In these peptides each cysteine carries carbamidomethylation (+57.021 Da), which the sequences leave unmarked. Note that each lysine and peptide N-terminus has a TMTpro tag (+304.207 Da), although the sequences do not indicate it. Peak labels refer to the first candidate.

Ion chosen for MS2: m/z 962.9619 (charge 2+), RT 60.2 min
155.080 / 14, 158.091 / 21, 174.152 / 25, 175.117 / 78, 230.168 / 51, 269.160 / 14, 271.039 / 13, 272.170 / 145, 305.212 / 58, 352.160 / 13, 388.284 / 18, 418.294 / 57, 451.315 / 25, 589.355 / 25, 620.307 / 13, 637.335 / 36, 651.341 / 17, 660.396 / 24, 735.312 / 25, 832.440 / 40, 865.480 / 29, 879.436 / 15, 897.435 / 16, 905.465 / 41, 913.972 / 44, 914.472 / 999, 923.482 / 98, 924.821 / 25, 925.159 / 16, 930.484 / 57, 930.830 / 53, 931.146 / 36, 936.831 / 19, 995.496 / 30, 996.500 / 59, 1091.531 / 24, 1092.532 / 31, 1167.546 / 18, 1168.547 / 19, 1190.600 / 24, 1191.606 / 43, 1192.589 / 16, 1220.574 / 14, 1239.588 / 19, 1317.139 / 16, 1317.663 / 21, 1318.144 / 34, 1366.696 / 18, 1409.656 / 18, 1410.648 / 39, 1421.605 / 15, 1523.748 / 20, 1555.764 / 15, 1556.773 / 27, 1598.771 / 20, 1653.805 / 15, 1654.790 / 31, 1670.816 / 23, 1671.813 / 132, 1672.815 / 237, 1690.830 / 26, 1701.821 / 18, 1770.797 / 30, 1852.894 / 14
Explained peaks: y1-NH3 = 158.091; y1 = 175.117; y2 = 272.170; tag ion = 305.212; b1 = 418.294; b3 = 589.355; y6-H3PO4 = 637.335; b4 = 660.396; y6 = 735.312; b6 = 832.440; parent-H3PO4²⁺ = 913.972; b7-NH3 = 914.472; y9-H3PO4 = 995.496; b8 = 1091.531; b8 isotope = 1092.532; y11-H3PO4 = 1167.546; y11-H3PO4 isotope = 1168.547; b9 = 1190.600; y14-H3PO4 = 1409.656; b13-H3PO4 = 1555.764; b13-H3PO4 isotope = 1556.773
Matches:
#1 LGNAGDVCVPQAS(ph)PR, 99%
PTMs: phosphorylation on S13 | Formula: C71[13C]7H131N22[15N]2O28PS | Calculated mass: 1923.9199 Da | Share of listed intensity explained: 54% | From protein: Coiled-coil domain-containing protein 8 (CCDC8, Q9H0W5) | Taxon: Homo sapiens

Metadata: The study's record names Homo sapiens and Bos taurus. The proteins underwent trypsin digestion. The instrument in this experiment was Orbitrap Ascend; ions were fragmented by HCD.